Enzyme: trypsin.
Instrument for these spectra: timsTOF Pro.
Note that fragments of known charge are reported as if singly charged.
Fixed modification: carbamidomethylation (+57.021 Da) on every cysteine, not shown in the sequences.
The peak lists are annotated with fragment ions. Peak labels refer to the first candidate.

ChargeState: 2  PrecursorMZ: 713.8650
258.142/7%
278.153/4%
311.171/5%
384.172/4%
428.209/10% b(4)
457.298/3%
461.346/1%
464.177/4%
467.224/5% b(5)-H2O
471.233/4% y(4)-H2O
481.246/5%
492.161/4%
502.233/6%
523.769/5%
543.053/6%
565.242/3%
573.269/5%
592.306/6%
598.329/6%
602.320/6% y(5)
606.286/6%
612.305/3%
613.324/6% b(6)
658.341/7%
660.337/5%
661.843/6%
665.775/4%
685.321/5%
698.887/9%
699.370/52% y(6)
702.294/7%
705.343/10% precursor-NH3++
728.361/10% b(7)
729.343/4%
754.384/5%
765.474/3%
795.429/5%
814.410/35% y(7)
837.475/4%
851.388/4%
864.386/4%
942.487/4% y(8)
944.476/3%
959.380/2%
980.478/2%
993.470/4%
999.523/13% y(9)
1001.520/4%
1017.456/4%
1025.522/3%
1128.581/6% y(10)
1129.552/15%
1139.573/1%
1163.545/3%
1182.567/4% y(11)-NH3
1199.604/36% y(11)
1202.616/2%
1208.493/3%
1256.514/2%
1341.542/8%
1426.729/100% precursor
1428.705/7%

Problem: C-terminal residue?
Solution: It is arginine (R).

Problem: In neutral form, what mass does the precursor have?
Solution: With 1.00728 as the proton mass, (m/z − 1.00728) × 2 = 1425.715 Da.

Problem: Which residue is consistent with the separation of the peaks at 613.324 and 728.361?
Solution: Observed difference: 115.037. Matching residue: aspartate (D). Residue mass: 115.027.

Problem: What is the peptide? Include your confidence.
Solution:
* NIAEGKDPLEGQR (99%)

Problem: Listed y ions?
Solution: y5, y6, y7, y8, y9, y10 and y11.